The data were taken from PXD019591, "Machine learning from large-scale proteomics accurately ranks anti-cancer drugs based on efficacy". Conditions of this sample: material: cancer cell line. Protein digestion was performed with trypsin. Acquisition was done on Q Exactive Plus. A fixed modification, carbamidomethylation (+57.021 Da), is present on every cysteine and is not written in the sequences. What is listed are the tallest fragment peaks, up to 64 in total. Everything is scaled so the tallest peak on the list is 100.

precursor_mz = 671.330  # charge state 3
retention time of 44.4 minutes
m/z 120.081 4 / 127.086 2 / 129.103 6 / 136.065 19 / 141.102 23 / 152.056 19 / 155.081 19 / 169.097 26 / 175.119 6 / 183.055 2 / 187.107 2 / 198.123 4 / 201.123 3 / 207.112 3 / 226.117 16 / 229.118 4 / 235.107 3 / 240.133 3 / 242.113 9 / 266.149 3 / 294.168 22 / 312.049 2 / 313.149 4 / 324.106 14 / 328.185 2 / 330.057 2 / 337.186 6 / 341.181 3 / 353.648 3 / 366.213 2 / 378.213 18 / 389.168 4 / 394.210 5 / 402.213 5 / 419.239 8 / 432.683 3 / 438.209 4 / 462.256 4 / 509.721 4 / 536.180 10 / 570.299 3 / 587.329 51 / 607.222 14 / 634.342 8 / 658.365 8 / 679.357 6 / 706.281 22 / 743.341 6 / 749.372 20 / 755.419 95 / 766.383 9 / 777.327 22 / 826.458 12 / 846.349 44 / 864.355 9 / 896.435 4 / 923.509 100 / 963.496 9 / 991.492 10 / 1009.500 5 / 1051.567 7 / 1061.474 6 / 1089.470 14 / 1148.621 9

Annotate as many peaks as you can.
imm. F (120.081) | int(PG-CO) (127.086) | int(AP-CO) (141.102) | int(PG) (155.081) | int(AP) (169.097) | y1+ (175.119) | int(PGA) (226.117) | int(APA) (240.133) | int(SPG) (242.113) | int(PAP) (266.149) | y5++ (294.168) | int(ASPG) (313.149) | b2+ (324.106) | int(APAP) (337.186) | b6++ (353.648) | y7++ (378.213) | b7++ (389.168) | int(PGAPA) (394.210) | y3-NH3+ (402.213) | y3+ (419.239) | b8++ (432.683) | b4-H3PO4+ (438.209) | y9++ (462.256) | b10++ (509.721) | b4+ (536.180) | y5-NH3+ (570.299) | y5+ (587.329) | b5+ (607.222) | y6+ (658.365) | b7-H3PO4+ (679.357) | y7+ (755.419) | b8-H3PO4+ (766.383) | b7+ (777.327) | y8+ (826.458) | b8-H2O+ (846.349) | b8+ (864.355) | y9+ (923.509) | b11-H3PO4+ (991.492) | y11+ (1051.567) | a11+ (1061.474) | b11+ (1089.470) | y12+ (1148.621)

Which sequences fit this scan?
RS[+79.9663]PDAVASPGAPAPAPAPFR
P(correct): 99%

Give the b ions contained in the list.
b2, b4, b5, b6, b7, b8, b10 and b11.

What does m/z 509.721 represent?
m/z 509.721 is assigned as b10++, that is, the first 10 residues (RSPDAVASPG), charge 2+.

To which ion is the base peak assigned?
m/z 923.509 is y9+: the last 9 residues (PAPAPAPFR), charge 1+.

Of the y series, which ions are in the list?
y1, y3, y5, y6, y7, y8, y9, y11 and y12.